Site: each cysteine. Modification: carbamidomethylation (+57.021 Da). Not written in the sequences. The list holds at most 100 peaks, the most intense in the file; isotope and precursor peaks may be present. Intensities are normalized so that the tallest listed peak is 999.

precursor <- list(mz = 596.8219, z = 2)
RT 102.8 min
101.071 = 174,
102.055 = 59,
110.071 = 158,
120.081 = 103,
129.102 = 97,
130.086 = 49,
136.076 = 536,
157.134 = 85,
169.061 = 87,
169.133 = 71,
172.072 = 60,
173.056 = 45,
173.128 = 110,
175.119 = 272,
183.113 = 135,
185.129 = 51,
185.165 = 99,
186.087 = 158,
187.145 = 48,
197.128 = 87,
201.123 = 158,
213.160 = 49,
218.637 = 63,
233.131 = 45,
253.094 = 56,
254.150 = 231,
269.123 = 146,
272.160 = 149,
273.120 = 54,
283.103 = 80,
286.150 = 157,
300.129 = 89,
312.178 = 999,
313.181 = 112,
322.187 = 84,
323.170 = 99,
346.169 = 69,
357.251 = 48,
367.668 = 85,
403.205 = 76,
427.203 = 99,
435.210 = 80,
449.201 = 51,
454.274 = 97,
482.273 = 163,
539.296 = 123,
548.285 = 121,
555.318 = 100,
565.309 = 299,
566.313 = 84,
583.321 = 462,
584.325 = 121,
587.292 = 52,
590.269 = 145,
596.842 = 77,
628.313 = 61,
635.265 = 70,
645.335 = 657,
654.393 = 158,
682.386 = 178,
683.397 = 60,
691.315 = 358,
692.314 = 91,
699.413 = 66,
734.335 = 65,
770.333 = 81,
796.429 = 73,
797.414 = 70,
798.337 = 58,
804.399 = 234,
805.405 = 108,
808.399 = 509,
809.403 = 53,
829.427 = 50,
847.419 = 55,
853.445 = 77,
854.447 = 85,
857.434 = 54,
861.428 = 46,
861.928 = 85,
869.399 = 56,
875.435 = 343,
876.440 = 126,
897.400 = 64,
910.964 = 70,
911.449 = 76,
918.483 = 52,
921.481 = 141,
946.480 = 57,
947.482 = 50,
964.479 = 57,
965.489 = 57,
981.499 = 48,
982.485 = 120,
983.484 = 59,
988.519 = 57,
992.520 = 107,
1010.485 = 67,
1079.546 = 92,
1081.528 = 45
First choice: LSAIYPPEFR
Assignment confidence: 0.99
Runners-up: nothing close
Modifications: none
Chemical formula: C57H85N13O15
Calculated monoisotopic mass: 1191.6288 Da
Matched intensity: 30%
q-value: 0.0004
Source protein: Aspartate--tRNA ligase, mitochondrial (MSD1, P15179)
Protein positions: 143-152
Residues the ladder does not order: P7-E8
Identified fragments: 645.34: y5+, 136.08: imm. Y, 808.40: y6+, 175.12: y1+, 254.15: b3-H2O+, 201.12: b2+, 272.16: b3+, 921.48: y7+, 183.11: b2-H2O+, 548.29: y4+, 173.13: a2+, 992.52: y8+, 120.08: imm. F, 323.17: y5++, 1079.55: y9+, 322.19: y2+, 853.45: b8-H2O+, 628.31: y5-NH3+, 102.06: imm. E, 809.40: y6+ 13C

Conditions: The specimen is from Saccharomyces cerevisiae. Mitochondria solubilised in digitonin for blue-native PAGE slices, or in Laemmli buffer for SDS-PAGE sections; in-gel tryptic digestion; nano-LC C18 reversed phase; Orbitrap Exploris 480, positive mode, data-dependent HCD MS/MS, label-free. The protease here was trypsin. These spectra were measured on Orbitrap Exploris 480.